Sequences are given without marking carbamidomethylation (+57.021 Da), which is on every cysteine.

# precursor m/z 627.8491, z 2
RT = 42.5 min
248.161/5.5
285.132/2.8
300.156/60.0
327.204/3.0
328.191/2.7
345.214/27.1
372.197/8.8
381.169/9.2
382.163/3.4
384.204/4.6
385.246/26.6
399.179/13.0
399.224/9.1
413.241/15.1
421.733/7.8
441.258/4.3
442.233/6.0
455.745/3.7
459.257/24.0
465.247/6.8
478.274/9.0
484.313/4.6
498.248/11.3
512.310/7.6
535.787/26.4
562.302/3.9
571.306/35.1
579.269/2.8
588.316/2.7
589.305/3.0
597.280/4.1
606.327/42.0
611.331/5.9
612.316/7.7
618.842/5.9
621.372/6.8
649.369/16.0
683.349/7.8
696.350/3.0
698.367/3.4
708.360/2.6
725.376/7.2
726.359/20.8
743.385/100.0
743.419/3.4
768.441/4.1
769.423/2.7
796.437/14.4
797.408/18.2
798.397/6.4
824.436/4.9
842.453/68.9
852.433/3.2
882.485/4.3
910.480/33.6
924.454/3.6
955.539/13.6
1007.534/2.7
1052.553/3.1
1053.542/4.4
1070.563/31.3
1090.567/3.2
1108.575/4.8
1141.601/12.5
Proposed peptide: LADIVHFNPTK
Confidence in the match: 99%
Next best: none found
PTMs: none; Error: +5.4 ppm; Bonds covered: 10 of 10; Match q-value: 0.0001; Order not fixed by the main ion series: none
Annotated peaks:
m/z 248.161: y2
m/z 345.214: y3
m/z 459.257: y4
m/z 606.327: y5
m/z 743.385: y6
m/z 372.197: y6^2
m/z 842.453: y7
m/z 421.733: y7^2
m/z 955.539: y8
m/z 478.274: y8^2
m/z 1070.563: y9
m/z 535.787: y9^2
m/z 1141.601: y10
m/z 571.306: y10^2
m/z 300.156: b3
m/z 413.241: b4
m/z 512.310: b5
m/z 649.369: b6
m/z 796.437: b7
m/z 910.480: b8
m/z 455.745: b8^2
m/z 1007.534: b9
m/z 1108.575: b10
m/z 327.204: y3-18
m/z 328.191: y3-17
m/z 442.233: y4-17
m/z 588.316: y5-18
m/z 589.305: y5-17
m/z 725.376: y6-18
m/z 726.359: y6-17
m/z 1052.553: y9-18
m/z 1053.542: y9-17
m/z 562.302: y10-18^2
m/z 1090.567: b10-18
m/z 385.246: a4
m/z 484.313: a5
m/z 621.372: a6
m/z 768.441: a7
m/z 882.485: a8
m/z 618.842: prec-18^2
m/z 384.204: int. VHF
m/z 399.179: int. HFN
m/z 399.224: int. ADIV
m/z 465.247: int. DIVH
m/z 498.248: int. VHFN

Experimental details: Species of origin: Adineta vaga. Digestion protease: trypsin. The instrument in this experiment was timsTOF Pro.